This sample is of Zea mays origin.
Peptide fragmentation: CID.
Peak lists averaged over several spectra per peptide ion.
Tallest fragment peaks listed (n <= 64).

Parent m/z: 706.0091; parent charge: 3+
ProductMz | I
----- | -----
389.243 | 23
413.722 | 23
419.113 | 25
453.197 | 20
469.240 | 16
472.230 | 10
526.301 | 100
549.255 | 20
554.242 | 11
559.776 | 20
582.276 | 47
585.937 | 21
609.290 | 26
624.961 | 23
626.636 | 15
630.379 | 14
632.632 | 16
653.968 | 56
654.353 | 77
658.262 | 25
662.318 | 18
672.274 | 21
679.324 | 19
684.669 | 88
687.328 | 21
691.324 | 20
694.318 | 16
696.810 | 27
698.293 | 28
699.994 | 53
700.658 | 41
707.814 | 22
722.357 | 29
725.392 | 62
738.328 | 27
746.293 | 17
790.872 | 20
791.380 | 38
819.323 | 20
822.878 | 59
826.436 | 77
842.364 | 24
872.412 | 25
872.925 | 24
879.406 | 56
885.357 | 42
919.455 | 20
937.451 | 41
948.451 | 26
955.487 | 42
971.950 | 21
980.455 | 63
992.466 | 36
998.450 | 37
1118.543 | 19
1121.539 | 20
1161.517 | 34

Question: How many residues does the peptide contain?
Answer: Peptide length = 18 residues.

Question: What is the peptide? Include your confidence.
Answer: GVSEVHEM[Oxidation]LYETAQHLTR [firm]

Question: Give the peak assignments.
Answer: 389.243 = y3+; 526.301 = y4+; 654.353 = y5+; 725.392 = y6+; 826.436 = y7+; 413.722 = y7++; 955.487 = y8+; 1118.543 = y9+; 559.776 = y9++; 822.878 = y13++; 872.412 = y14++; 624.961 = y15+++; 980.455 = y16++; 653.968 = y16+++; 472.230 = b5+; 609.290 = b6+; 738.328 = b7+; 885.357 = b8+; 998.450 = b9+; 1161.517 = b10+; 937.451 = y8-H2O+; 469.240 = y8-H2O++; 790.872 = y13-CH4SO++; 948.451 = y16-CH4SO++; 971.950 = y16-NH3++; 684.669 = prec-CH4SO+++; 699.994 = prec-H2O+++; 453.197 = int. SEVH; 872.925 = y14++ isotope